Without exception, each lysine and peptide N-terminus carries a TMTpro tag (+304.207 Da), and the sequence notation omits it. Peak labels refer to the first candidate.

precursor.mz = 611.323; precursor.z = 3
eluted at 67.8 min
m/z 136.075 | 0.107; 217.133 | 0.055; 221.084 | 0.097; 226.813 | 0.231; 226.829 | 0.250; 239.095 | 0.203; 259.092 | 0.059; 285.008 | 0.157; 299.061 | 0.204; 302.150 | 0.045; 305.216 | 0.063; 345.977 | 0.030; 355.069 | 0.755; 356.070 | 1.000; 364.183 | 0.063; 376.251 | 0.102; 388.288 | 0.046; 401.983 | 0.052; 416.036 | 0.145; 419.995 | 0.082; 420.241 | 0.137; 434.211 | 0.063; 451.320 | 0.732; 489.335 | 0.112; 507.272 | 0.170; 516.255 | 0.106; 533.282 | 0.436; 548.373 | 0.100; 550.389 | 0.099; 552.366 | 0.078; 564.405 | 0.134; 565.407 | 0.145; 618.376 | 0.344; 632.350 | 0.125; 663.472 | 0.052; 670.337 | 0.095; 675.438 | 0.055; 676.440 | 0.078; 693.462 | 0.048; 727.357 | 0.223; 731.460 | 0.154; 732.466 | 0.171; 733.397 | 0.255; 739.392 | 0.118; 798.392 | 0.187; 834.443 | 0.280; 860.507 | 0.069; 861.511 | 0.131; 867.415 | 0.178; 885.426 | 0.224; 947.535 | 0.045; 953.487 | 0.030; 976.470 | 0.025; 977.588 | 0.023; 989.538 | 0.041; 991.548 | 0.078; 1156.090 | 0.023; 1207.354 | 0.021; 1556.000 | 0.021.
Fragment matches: 136.08 [imm Y], 305.22 [tag ion], 420.24 [b1], 507.27 [b2], 516.26 [y4-NH3], 533.28 [y4], 632.35 [y5], 670.34 [b3], 727.36 [b4], 733.40 [y6], 798.39 [b5], 834.44 [y7], 867.42 [b6-H2O], 885.43 [b6], 947.54 [y8]
Possible peptides:
1. N(+0.98)SYGASLTTVPNFR 99%
Modifications: deamidation on N1 | Formula: C75[13C]7H127N19[15N]2O26 | Explained intensity: 29% | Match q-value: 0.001 | Protein match: DUF3570 domain-containing protein (Bd0652, Q6MQ34) | Residues: 182-195 | Taxon: Bdellovibrio bacteriovorus | Observed mass: 1830.947 Da | Order not fixed by the main ion series: P11-R14

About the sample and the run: Digestion: trypsin. Instrument: Orbitrap Fusion Lumos.